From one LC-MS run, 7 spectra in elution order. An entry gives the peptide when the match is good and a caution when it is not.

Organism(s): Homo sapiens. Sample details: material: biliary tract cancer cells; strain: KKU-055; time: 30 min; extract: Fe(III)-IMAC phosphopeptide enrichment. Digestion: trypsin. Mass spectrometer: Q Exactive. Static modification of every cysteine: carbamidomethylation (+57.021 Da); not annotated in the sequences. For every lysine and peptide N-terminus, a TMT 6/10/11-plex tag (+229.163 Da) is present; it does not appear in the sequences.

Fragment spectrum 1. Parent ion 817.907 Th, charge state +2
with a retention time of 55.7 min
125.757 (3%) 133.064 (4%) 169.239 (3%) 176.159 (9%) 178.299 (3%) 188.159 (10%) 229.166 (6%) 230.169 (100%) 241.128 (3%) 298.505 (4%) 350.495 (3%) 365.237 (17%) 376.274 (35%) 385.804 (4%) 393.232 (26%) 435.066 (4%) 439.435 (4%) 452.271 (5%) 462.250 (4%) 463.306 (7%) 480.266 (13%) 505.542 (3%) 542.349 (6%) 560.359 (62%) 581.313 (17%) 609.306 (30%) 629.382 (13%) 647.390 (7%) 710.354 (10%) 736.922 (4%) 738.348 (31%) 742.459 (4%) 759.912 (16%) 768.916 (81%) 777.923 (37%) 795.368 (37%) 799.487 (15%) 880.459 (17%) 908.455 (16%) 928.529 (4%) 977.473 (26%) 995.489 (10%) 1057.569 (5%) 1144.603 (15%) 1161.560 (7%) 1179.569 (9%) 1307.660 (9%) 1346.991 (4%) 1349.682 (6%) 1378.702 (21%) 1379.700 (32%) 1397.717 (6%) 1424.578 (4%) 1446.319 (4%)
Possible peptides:
1. YSEEGLS(+79.97)PSK	0.99
PTMs: phosphorylation on S7 | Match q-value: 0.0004 | From protein: Bromodomain adjacent to zinc finger domain protein 2A (BAZ2A, Q9UIF9) | Protein positions: 1777-1786
Labelled peaks:
376.274,y_1
463.306,y_2
560.359,y_3
393.232,b_1
480.266,b_2
609.306,b_3
738.348,b_4
795.368,b_5
908.455,b_6
542.349,y_3-18
629.382,y_4-98
742.459,y_5-98
799.487,y_6-98
928.529,y_7-98
1057.569,y_8-98
1144.603,y_9-98
462.250,b_2-18
977.473,b_7-98
1161.560,b_9-98
365.237,a_1
452.271,a_2
581.313,a_3
710.354,a_4
880.459,a_6
768.916,precursor-98^2
230.169,cleaved tag

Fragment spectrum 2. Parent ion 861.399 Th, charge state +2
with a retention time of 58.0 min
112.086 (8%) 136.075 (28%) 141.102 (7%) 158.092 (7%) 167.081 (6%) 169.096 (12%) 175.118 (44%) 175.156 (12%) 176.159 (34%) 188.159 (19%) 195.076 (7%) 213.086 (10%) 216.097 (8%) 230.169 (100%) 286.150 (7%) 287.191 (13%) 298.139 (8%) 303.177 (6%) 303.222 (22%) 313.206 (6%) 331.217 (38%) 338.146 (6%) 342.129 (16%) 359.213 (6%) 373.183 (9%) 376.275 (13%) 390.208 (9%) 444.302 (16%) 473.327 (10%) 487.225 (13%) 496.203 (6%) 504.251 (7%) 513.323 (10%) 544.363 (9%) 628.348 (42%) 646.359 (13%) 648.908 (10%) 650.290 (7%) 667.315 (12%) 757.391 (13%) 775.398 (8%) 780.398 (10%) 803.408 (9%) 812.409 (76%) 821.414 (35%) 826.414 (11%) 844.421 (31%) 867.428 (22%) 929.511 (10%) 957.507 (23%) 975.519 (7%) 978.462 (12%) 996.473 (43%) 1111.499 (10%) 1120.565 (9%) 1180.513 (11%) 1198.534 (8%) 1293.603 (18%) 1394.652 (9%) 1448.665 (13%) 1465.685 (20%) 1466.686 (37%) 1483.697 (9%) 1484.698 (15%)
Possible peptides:
1. TLS(+79.97)DESIYNSQR	0.99
PTMs: phosphorylation on S3 | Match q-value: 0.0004 | From protein: Signal-induced proliferation-associated 1-like protein 1 (SIPA1L1, O43166) | Protein positions: 1583-1594
Labelled peaks:
175.118,y_1
303.177,y_2
390.208,y_3
504.251,y_4
667.315,y_5
780.398,y_6
867.428,y_7
996.473,y_8
1111.499,y_9
331.217,b_1
444.302,b_2
158.092,y_1-17
286.150,y_2-17
373.183,y_3-17
487.225,y_4-17
650.290,y_5-17
978.462,y_8-18
1180.513,y_10-98
1293.603,y_11-98
513.323,b_3-98
628.348,b_4-98
757.391,b_5-98
844.421,b_6-98
957.507,b_7-98
1120.565,b_8-98
303.222,a_1
812.409,precursor-98^2
216.097,internal SQ
112.086,Imm-R-17
136.075,Imm-Y
230.169,cleaved tag

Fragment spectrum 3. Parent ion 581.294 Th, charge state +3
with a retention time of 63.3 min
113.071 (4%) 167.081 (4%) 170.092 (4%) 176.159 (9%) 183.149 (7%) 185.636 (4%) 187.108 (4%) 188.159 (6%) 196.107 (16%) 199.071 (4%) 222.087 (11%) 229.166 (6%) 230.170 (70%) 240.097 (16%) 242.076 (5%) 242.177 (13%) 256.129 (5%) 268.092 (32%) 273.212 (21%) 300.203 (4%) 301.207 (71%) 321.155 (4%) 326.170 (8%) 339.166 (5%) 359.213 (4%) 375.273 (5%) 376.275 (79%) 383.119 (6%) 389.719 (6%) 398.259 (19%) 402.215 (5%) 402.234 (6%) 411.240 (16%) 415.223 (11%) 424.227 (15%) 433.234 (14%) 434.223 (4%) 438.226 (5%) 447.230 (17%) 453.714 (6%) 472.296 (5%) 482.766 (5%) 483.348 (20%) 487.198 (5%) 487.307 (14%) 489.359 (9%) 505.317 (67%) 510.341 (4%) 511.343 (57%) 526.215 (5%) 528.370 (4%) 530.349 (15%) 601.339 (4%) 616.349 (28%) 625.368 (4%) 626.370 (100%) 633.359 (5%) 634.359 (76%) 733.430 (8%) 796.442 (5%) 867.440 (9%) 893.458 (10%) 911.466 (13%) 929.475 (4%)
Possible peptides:
1. APIDTS(+79.97)DVEEK	0.65
2. APIDT(+79.97)SDVEEK	0.35
Same sequence; the site is what is uncertain.
From protein: Exosome complex component RRP45 (EXOSC9, Q06265) | Protein positions: 301-311
Labelled peaks (best match):
376.275,y_1
505.317,y_2
634.359,y_3
733.430,y_4
301.207,b_1
398.259,b_2
511.343,b_3
626.370,b_4
487.307,y_2-18
616.349,y_3-18
796.442,b_6-98
911.466,b_7-98
273.212,a_1
483.348,a_3
326.170,internal PID
230.170,cleaved tag

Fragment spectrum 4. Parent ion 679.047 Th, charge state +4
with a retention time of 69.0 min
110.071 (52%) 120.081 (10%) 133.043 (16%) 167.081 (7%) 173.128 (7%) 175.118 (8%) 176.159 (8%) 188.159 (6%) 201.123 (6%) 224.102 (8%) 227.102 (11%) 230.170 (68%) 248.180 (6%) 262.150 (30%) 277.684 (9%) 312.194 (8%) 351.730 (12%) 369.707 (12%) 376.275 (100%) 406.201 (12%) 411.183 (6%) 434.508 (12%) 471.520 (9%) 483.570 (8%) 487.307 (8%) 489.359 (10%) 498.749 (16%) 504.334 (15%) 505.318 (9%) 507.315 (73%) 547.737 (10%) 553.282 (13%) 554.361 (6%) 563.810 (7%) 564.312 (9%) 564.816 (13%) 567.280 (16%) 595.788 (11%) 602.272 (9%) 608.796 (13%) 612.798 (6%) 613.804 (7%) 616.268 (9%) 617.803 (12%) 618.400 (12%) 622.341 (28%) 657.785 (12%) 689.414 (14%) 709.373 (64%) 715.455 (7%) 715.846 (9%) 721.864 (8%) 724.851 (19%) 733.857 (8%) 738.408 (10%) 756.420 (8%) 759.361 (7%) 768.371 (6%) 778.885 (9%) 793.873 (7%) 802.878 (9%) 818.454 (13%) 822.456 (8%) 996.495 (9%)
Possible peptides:
1. RVS(+79.97)S(+79.97)DEEHTVDSCISDMK	0.80
Labelled peaks:
376.275,y_1
507.315,y_2
622.341,y_3
709.373,y_4
822.456,y_5
554.361,b_3-98
277.684,b_3-98^2
547.737,b_7-98^2
616.268,b_8-98^2
110.071,Imm-H
133.043,Imm-C(cam)
230.170,cleaved tag

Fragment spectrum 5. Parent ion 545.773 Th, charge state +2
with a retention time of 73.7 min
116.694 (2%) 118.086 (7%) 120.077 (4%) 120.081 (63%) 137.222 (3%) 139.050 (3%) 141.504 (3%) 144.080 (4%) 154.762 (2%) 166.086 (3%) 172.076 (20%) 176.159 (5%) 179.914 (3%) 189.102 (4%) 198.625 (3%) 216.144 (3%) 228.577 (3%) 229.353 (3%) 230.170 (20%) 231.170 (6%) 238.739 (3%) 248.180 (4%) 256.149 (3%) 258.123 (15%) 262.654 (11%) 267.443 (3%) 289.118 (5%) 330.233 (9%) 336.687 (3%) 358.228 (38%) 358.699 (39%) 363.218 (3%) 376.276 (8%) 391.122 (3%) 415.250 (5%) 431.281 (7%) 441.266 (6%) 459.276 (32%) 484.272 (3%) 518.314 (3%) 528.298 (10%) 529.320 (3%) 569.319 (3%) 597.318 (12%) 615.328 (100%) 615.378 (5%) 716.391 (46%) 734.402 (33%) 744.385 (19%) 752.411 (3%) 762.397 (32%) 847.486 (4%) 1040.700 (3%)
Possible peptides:
1. QTSS(+79.97)FLV	0.85
2. QTS(+79.97)SFLV	0.15
Same sequence; the site is what is uncertain.
PTMs: phosphorylation on S4 | From protein: Junctional adhesion molecule A (F11R, Q9Y624) | Protein positions: 293-299
Labelled peaks (best match):
118.086,y_1
231.170,y_2
358.228,b_1
459.276,b_2
441.266,b_2-18
528.298,b_3-18
615.328,b_4-98
762.397,b_5-98
330.233,a_1
431.281,a_2
518.314,a_3
120.081,Imm-F
230.170,cleaved tag

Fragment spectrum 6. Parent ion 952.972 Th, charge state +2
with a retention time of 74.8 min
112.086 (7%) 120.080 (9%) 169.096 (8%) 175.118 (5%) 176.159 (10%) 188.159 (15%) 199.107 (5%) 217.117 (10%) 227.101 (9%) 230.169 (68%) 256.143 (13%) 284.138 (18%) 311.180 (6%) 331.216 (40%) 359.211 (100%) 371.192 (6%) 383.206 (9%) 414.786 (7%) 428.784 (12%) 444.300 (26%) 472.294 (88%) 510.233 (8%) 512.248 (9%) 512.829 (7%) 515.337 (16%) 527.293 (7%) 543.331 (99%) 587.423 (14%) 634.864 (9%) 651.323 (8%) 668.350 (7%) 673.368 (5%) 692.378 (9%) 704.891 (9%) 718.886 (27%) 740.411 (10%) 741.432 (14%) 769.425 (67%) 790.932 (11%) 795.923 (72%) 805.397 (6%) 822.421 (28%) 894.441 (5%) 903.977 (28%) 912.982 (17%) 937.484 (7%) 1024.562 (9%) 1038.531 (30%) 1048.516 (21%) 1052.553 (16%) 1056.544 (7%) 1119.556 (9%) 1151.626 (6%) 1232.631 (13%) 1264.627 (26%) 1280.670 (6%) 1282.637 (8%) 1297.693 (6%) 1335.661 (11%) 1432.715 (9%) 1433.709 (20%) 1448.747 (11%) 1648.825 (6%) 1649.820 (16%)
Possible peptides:
1. ELAPEPWVERAT(+79.97)PT	0.99
PTMs: phosphorylation on T12 | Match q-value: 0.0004 | From protein: Protein HGH1 homolog (HGH1, Q9BTY7) | Protein positions: 377-390
Labelled peaks:
217.117,y_2
359.211,b_1
472.294,b_2
543.331,b_3
769.425,b_5
1052.553,b_7
1151.626,b_8
1280.670,b_9
718.886,b_10^2
199.107,y_2-18
371.192,y_4-98
527.293,y_5-98
1038.531,y_9-98
1264.627,y_11-98
1335.661,y_12-98
1448.747,y_13-98
795.923,b_12-98^2
331.216,a_1
444.300,a_2
515.337,a_3
741.432,a_5
1024.562,a_7
903.977,precursor-98^2
169.096,internal AP
227.101,internal PE
256.143,internal PW-28
284.138,internal PW
383.206,internal PWV
510.233,internal PEPW
512.248,internal EPWV
668.350,internal PWVER
112.086,Imm-R-17
230.169,cleaved tag

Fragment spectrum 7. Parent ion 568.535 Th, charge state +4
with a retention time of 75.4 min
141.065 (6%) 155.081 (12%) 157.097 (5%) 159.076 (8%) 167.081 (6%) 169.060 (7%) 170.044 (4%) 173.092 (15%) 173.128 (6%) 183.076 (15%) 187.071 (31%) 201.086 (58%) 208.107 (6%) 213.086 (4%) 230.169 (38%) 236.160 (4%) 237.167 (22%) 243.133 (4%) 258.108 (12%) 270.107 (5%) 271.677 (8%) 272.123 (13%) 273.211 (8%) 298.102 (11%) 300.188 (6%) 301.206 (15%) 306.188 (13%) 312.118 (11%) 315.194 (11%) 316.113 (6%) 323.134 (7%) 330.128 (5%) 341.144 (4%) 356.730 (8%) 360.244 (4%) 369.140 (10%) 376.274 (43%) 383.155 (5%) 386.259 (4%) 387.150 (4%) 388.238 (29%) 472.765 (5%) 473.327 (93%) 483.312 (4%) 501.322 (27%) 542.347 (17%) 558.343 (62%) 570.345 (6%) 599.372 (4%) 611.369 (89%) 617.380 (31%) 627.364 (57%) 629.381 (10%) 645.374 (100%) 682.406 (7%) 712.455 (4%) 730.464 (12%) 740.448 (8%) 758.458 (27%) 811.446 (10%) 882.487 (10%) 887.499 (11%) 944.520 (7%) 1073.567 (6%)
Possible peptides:
1. ASLGSLEGEAEAEASS(+79.97)PK	0.99
PTMs: phosphorylation on S16 | From protein: Neuroblast differentiation-associated protein AHNAK (AHNAK, Q09666) | Protein positions: 5748-5765
Labelled peaks:
376.274,y_1
473.327,y_2
237.167,y_2^2
301.206,b_1
388.238,b_2
501.322,b_3
558.343,b_4
645.374,b_5
758.458,b_6
887.499,b_7
944.520,b_8
1073.567,b_9
542.347,y_3-98
271.677,y_3-98^2
629.381,y_4-98
315.194,y_4-98^2
483.312,b_3-18
627.364,b_5-18
740.448,b_6-18
273.211,a_1
360.244,a_2
617.380,a_5
730.464,a_6
141.065,internal AS-18
159.076,internal AS
169.060,internal EG-18
173.092,internal EA-28
183.076,internal EA-18
187.071,internal EG
201.086,internal EA
243.133,internal LE
258.108,internal GEA
272.123,internal AEA
298.102,internal EGE-18
312.118,internal EAE-18
316.113,internal EGE
330.128,internal EAE
387.150,internal EGEA
230.169,cleaved tag